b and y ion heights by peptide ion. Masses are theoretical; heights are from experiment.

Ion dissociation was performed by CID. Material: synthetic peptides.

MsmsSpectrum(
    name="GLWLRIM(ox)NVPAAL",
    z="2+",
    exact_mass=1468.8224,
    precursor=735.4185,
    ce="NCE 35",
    peak_list=[(371.229, 500, "y4"), (470.276, 50, "b4"), (550.308, 100, "b9 2+"), (584.340, 30, "y6"), (598.834, 70, "b10 2+"), (626.377, 90, "b5"), (634.353, 280, "b11 2+"), (650.366, 40, "y11 2+"), (669.871, 1000, "b12 2+"), (706.908, 30, "y12 2+"), (844.460, 30, "y8"), (886.497, 60, "b7"), (1000.540, 80, "b8"), (1099.608, 1000, "b9"), (1113.645, 10, "y10"), (1267.698, 10, "b11")]
)

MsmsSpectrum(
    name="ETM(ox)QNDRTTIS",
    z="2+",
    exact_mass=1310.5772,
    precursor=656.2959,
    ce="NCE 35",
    peak_list=[(219.134, 41, "y2"), (378.133, 20, "b3"), (506.192, 20, "b4"), (541.251, 82, "y9 2+"), (547.233, 204, "b9 2+"), (577.330, 133, "y5"), (591.775, 61, "y10 2+"), (603.775, 1000, "b10 2+"), (620.234, 41, "b5"), (692.357, 31, "y6"), (735.261, 31, "b6"), (806.400, 61, "y7"), (891.362, 31, "b7"), (934.459, 31, "y8"), (992.410, 41, "b8"), (1093.458, 122, "b9")]
)

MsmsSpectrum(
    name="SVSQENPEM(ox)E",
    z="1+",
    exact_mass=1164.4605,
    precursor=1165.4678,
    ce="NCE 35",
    peak_list=[(521.191, 1000, "y4"), (531.241, 20, "b5"), (635.234, 360, "y5"), (645.284, 110, "b6"), (742.337, 20, "b7"), (764.277, 110, "y6"), (871.379, 140, "b8"), (892.335, 110, "y7"), (979.367, 840, "y8"), (1018.415, 570, "b9")]
)

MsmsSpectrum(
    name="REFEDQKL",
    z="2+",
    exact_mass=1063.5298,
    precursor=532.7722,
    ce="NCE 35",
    peak_list=[(260.197, 60, "y2"), (286.151, 30, "b2"), (388.255, 240, "y3"), (433.219, 60, "b3"), (467.225, 40, "b7 2+"), (503.282, 40, "y4"), (562.262, 180, "b4"), (677.289, 1000, "b5"), (779.393, 10, "y6"), (805.348, 500, "b6"), (933.442, 70, "b7")]
)

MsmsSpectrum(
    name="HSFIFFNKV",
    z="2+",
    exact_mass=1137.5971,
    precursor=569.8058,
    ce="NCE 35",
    peak_list=[(225.098, 565, "b2"), (243.129, 196, "b4 2+"), (246.181, 217, "y2"), (327.684, 43, "y5 2+"), (360.224, 196, "y3"), (372.167, 239, "b3"), (384.226, 22, "y6 2+"), (390.197, 109, "b6 2+"), (457.760, 65, "y7 2+"), (485.251, 696, "b4"), (501.276, 43, "y8 2+"), (507.293, 239, "y4"), (511.266, 696, "b8 2+"), (632.319, 870, "b5"), (654.361, 457, "y5"), (767.445, 261, "y6"), (779.388, 957, "b6"), (893.430, 1000, "b7"), (914.513, 848, "y7"), (1001.545, 609, "y8"), (1021.525, 130, "b8")]
)

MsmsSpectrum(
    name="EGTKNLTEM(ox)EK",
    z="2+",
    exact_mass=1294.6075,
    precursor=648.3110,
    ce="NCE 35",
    peak_list=[(423.191, 333, "y3"), (504.755, 222, "y8 2+"), (552.233, 333, "y4"), (555.279, 111, "y9 2+"), (583.790, 1000, "y10 2+"), (653.281, 333, "y5"), (766.365, 444, "y6"), (880.408, 889, "y7"), (1149.509, 111, "b10")]
)

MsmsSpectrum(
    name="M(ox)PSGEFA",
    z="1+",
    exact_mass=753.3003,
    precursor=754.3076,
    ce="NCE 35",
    peak_list=[(237.123, 100, "y2"), (245.095, 50, "b2"), (332.127, 80, "b3"), (389.149, 70, "b4"), (423.187, 30, "y4"), (510.219, 210, "y5"), (518.192, 870, "b5"), (607.272, 80, "y6"), (665.260, 1000, "b6")]
)

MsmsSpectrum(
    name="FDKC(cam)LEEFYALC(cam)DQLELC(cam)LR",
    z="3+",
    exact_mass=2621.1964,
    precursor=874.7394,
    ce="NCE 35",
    peak_list=[(263.103, 20, "b2"), (276.118, 20, "b4 2+"), (281.163, 10, "y4 2+"), (288.203, 100, "y2"), (345.684, 30, "y5 2+"), (391.198, 90, "b3"), (397.181, 50, "b6 2+"), (402.226, 40, "y6 2+"), (448.234, 630, "y3"), (461.702, 30, "b7 2+"), (466.255, 50, "y7 2+"), (523.769, 80, "y8 2+"), (535.237, 50, "b8 2+"), (551.228, 90, "b4"), (561.318, 890, "y4"), (603.784, 200, "y9 2+"), (616.768, 150, "b9 2+"), (652.287, 220, "b10 2+"), (660.326, 240, "y10 2+"), (664.312, 100, "b5"), (690.360, 880, "y5"), (695.844, 270, "y11 2+"), (708.829, 330, "b11 2+"), (777.376, 310, "y12 2+"), (788.844, 240, "b12 2+"), (793.355, 210, "b6"), (803.444, 510, "y6"), (846.358, 1000, "b13 2+"), (850.910, 180, "y13 2+"), (910.387, 280, "b14 2+"), (915.432, 90, "y14 2+"), (922.398, 280, "b7"), (931.503, 230, "y7"), (966.929, 310, "b15 2+"), (979.953, 130, "y15 2+"), (1031.450, 570, "b16 2+"), (1036.495, 110, "y16 2+"), (1046.530, 500, "y8"), (1069.466, 260, "b8"), (1087.992, 310, "b17 2+"), (1116.510, 90, "y17 2+"), (1168.008, 230, "b18 2+"), (1180.558, 310, "y18 2+"), (1206.561, 600, "y9"), (1224.550, 560, "b19 2+"), (1232.529, 240, "b9"), (1238.071, 50, "y19 2+"), (1303.566, 250, "b10"), (1319.645, 210, "y10"), (1390.682, 90, "y11"), (1416.650, 150, "b11"), (1576.681, 20, "b12"), (1691.708, 40, "b13")]
)

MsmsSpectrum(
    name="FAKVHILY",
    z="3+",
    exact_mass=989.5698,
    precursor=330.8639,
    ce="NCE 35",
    peak_list=[(182.081, 290, "y1"), (219.113, 70, "b2"), (295.165, 10, "y2"), (348.713, 110, "b6 2+"), (386.739, 20, "y6 2+"), (405.255, 1000, "b7 2+"), (408.249, 40, "y3"), (422.258, 60, "y7 2+"), (583.335, 10, "b5"), (696.419, 20, "b6")]
)

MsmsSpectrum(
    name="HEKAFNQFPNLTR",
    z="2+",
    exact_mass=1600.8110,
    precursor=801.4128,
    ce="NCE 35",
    peak_list=[(267.109, 290, "b2"), (276.167, 50, "y2"), (389.251, 30, "y3"), (395.204, 90, "b3"), (428.209, 20, "b7 2+"), (466.241, 50, "b4"), (503.294, 50, "y4"), (568.796, 10, "y9 2+"), (600.346, 900, "y5"), (613.309, 190, "b5"), (668.362, 1000, "y11 2+"), (714.357, 20, "b12 2+"), (727.352, 180, "b6"), (732.883, 560, "y12 2+"), (747.415, 470, "y6"), (855.411, 210, "b7"), (875.473, 250, "y7"), (989.516, 510, "y8"), (1002.479, 420, "b8"), (1099.532, 20, "b9"), (1136.585, 630, "y9"), (1207.622, 810, "y10"), (1213.575, 30, "b10"), (1326.659, 50, "b11"), (1335.717, 650, "y11"), (1427.707, 50, "b12"), (1464.759, 50, "y12")]
)

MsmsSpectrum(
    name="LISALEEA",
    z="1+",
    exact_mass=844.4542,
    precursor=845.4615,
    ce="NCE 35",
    peak_list=[(314.207, 20, "b3"), (348.140, 20, "y3"), (385.245, 150, "b4"), (461.224, 60, "y4"), (498.329, 260, "b5"), (532.261, 70, "y5"), (619.293, 220, "y6"), (627.371, 580, "b6"), (756.414, 1000, "b7")]
)